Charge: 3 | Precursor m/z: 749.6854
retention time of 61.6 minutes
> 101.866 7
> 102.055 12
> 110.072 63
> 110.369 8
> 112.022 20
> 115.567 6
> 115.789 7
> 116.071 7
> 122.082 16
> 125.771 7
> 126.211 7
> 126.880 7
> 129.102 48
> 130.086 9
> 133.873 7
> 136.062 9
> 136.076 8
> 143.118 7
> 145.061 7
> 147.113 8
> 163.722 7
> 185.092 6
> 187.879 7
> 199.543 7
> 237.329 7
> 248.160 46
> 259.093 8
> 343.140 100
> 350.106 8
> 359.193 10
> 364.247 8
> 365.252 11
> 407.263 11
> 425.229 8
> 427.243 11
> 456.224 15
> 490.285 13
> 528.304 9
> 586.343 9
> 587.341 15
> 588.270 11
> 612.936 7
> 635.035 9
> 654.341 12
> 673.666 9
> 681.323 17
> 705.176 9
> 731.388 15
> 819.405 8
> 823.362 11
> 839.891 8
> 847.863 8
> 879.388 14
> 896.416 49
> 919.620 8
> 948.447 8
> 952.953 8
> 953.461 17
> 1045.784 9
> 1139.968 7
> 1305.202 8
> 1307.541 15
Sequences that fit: unknown

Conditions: Organism: Arabidopsis thaliana. The sample: strain: Col-0; material: leaf (rosette); genotype: wild type; time: 6 weeks; extract: TCA/acetone extract, SCX peptide enrichment. The digestion used trypsin. Acquisition was done on Q Exactive HF-X.